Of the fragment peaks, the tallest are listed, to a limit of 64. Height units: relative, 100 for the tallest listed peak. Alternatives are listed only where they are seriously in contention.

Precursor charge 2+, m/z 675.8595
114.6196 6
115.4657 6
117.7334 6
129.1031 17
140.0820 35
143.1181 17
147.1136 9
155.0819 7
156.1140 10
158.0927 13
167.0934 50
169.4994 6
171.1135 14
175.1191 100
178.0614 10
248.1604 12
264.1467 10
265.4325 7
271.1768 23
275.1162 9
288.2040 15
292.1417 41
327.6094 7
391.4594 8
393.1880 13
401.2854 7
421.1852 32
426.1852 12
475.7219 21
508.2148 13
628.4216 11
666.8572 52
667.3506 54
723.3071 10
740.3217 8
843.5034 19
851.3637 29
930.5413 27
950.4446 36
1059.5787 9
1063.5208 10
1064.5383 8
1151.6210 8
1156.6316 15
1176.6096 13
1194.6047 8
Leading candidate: H(+57.02)PESSQQVILR
Estimated confidence: likely, 80%
Lower-ranked matches: (+57.02)-HPESSQQVILR (unlikely, 10%)
Precursor neutral mass: 1349.704 Da
Assigned peaks under the best match: y1 (175.1191), y2 (288.2040), y3 (401.2854), y5 (628.4216), y7 (843.5034), y8 (930.5413), y9 (1059.5787), y10 (1156.6316), b2 (292.1417), b3 (421.1852), b4 (508.2148), b6 (723.3071), b7 (851.3637), b7^2 (426.1852), b8 (950.4446), b8^2 (475.7219), b9 (1063.5208), b10 (1176.6096), y1-NH3 (158.0927), y2-NH3 (271.1768), a1 (167.0934), a2 (264.1467), a3 (393.1880), prec-H2O^2 (666.8572), prec-NH3^2 (667.3506)

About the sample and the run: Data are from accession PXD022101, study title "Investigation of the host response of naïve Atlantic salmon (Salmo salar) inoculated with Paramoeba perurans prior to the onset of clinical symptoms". Species: Salmo salar. Naive Atlantic salmon were challenged with the amoeba Paramoeba perurans, the cause of amoebic gill disease, and gill and serum were sampled from unchallenged controls and at 2, 3, 4, 7, 9, 11 and 14 days post-inoculation (four fish per timepoint). Label-free proteomics compared each timepoint with naive controls to characterise the early host immune response. This deposit holds serum runs only. Experimental condition: material: blood serum. Protease for the digest: trypsin. These are HCD spectra acquired on Q Exactive.